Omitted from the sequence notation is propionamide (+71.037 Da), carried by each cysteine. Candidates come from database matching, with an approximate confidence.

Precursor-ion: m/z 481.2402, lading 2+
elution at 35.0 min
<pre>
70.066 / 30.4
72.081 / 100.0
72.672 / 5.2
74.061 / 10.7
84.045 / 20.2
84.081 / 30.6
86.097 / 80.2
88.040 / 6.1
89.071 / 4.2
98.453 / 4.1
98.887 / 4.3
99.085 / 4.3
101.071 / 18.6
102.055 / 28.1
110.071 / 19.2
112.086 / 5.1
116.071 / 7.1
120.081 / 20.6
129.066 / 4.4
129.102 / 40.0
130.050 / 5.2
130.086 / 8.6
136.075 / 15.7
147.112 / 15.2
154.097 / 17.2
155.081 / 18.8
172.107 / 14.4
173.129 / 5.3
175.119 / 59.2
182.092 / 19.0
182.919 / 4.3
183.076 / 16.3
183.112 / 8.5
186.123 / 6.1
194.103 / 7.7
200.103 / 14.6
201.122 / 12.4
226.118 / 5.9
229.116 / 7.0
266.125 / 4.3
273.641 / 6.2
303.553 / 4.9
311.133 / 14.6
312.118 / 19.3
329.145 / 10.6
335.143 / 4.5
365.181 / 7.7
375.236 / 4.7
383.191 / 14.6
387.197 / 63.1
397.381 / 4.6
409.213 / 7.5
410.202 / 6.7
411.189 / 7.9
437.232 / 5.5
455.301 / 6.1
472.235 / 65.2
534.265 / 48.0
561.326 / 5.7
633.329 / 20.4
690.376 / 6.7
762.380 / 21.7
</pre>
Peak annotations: y(1) 175.119; y(3) 387.197; y(4) 534.265; y(5) 633.329; y(6) 762.380; b(2) 200.103; b(3) 329.145; b(2)-H2O 182.092; b(2)-NH3 183.076; b(3)-H2O 311.133; b(3)-NH3 312.118; b(4)-H2O 410.202; b(4)-NH3 411.189; a(1) 101.071; a(2) 172.107; prec-H2O(2+) 472.235; int. EV-CO 201.122; int. EV 229.116; immonium P 70.066; immonium V 72.081; immonium E-H2O 84.045; immonium D 88.040; immonium E 102.055; immonium R-NH3 112.086; immonium F 120.081
Best match: QAEVFPDR (prob. 0.99)
Mods: none
Calculated mass: 960.4665 Da
Mass error: -0.7 ppm
Protein's organism: Bos taurus
Precursor neutral mass: 960.466 Da

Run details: Sample from Bos taurus. Recorded for this sample: strain: German Holstein; material: kidney cortex and medulla; medium: total mixed ration, 15% crude protein. Proteolytic enzyme: trypsin. These spectra were measured on Q Exactive HF.